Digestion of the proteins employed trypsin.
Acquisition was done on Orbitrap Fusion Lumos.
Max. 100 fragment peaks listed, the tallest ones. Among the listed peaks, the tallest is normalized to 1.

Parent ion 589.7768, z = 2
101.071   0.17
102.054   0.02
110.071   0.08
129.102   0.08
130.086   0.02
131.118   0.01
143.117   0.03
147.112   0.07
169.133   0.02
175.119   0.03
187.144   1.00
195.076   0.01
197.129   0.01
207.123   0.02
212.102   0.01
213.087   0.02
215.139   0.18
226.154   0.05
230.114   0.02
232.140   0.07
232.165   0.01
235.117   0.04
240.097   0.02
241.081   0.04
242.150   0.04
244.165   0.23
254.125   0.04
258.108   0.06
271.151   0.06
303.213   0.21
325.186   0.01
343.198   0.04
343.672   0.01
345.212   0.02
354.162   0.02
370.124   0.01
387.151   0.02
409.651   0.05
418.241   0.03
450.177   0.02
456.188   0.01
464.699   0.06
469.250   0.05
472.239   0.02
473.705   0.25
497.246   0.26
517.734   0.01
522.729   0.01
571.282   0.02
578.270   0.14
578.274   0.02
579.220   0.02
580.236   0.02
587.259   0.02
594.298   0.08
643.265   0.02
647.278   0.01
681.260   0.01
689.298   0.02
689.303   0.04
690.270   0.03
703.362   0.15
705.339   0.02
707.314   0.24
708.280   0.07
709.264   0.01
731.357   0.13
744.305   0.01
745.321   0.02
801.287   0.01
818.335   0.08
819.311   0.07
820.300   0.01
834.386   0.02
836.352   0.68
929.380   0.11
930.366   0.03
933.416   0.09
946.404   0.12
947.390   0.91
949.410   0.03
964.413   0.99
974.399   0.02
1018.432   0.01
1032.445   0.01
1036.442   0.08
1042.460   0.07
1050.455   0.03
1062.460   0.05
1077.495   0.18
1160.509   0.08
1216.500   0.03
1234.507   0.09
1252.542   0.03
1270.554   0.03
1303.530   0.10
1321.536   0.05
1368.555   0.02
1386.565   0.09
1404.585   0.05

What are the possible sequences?
TLQEEC[Carbamidomethyl]DRK (0.99)

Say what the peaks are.
101.071 → Q immonium
102.054 → E immonium
129.102 → y1-H2O
130.086 → y1-NH3
147.112 → y1
187.144 → a2
197.129 → b2-H2O
215.139 → b2
230.114 → int(QE-CO)
240.097 → int(QE-H2O)
242.150 → int(LQ)
258.108 → int(QE)
303.213 → y2
325.186 → b3-H2O
343.198 → b3
354.162 → y5^2+
387.151 → int(QEE)
418.241 → y3
472.239 → b4
473.705 → y7-H2O^2+
578.270 → y4
689.303 → y5-H2O
707.314 → y5
836.352 → y6
946.404 → y7-H2O
947.390 → y7-NH3
964.413 → y7
1032.445 → b8
1077.495 → y8

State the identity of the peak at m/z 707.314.
m/z 707.314 is due to y5, that is, the last 5 residues (ECDRK), charge 1+.

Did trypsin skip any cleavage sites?
1 missed, following R8.

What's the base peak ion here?
m/z 187.144, ion a2, the first 2 residues (TL), charge 1+, minus CO.

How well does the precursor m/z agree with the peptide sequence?
Calc. m/z 589.7771, error -0.6 ppm.